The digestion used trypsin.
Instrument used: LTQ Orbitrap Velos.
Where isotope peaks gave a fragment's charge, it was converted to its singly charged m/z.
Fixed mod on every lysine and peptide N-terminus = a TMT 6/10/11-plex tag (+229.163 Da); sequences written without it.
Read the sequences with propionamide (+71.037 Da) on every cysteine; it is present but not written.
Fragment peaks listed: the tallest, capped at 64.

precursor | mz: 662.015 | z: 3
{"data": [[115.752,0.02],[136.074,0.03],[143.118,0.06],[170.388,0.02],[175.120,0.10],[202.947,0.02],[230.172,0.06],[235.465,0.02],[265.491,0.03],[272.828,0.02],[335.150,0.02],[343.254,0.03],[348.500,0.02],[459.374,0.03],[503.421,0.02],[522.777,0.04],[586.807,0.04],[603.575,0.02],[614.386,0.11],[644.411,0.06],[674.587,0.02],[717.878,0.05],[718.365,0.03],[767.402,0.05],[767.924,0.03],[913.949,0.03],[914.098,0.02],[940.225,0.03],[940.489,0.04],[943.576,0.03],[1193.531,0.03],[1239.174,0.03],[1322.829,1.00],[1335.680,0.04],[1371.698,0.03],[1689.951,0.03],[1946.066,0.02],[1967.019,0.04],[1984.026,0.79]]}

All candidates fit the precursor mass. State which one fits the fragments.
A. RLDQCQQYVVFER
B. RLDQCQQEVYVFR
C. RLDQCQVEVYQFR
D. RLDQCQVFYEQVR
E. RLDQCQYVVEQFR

A, that is, RLDQCQQYVVFER. In terms of matched b and y ions, the counts are 8 for A, 5 for B, 4 for C, 4 for D and 4 for E.

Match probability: 0.99
Matched peaks: {"imm. Y": 136.074, "y1": 175.120, "tag ion": 230.172, "b6++": 522.777, "b7++": 586.807, "b3": 614.386, "b9++": 717.878, "b10++": 767.402, "y7": 940.489, "b8": 1335.680, "precursor": 1984.026}